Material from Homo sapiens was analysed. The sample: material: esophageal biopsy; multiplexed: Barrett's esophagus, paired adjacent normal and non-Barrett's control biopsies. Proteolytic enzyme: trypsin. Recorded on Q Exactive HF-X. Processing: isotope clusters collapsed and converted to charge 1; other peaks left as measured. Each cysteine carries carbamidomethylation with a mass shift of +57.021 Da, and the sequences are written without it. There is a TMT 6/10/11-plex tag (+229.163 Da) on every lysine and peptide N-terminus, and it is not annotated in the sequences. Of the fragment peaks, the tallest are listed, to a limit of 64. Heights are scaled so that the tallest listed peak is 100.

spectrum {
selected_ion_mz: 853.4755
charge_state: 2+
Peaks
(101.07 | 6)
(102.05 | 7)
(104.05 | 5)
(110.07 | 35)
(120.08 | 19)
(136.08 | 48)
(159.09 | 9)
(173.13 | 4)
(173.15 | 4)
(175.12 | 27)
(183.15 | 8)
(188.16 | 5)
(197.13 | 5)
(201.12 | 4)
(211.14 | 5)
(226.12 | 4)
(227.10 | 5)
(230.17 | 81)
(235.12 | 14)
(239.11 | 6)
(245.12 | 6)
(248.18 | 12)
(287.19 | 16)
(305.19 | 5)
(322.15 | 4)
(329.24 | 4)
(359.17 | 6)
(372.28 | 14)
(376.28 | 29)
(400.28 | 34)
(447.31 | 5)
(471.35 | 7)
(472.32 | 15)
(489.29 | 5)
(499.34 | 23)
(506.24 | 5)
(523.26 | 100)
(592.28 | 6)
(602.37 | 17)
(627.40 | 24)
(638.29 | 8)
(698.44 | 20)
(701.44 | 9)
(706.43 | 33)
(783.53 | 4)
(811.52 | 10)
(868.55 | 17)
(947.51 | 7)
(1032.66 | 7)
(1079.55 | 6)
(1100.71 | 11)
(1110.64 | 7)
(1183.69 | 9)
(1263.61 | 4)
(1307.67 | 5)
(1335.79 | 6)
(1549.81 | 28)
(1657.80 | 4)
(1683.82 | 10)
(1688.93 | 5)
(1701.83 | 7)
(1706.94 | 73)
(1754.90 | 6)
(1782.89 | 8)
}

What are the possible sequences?
GLVQALGLSN[+0.9840]FNSR
Reliability: 99%
Other candidates: none close

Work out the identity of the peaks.
175.12 [y1], 523.26 [y4], 638.29 [y5], 1079.55 [y10], 287.19 [b1], 400.28 [b2], 499.34 [b3], 627.40 [b4], 698.44 [b5], 811.52 [b6], 868.55 [b7], 1183.69 [b10], 245.12 [y2-17], 359.17 [y3-17], 506.24 [y4-17], 372.28 [a2], 471.35 [a3], 783.53 [a6], 101.07 [immonium Q], 120.08 [immonium F], 230.17 [tag ion]

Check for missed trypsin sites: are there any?
Missed sites: 0.

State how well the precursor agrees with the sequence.
Taking 853.4754 as the calculated m/z, the error equals +0.2 ppm.

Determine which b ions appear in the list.
b1, b2, b3, b4, b5, b6, b7 and b10.

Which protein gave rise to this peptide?
Aldo-keto reductase family 1 member A1 (AKR1A1, P14550), residues 154 to 167.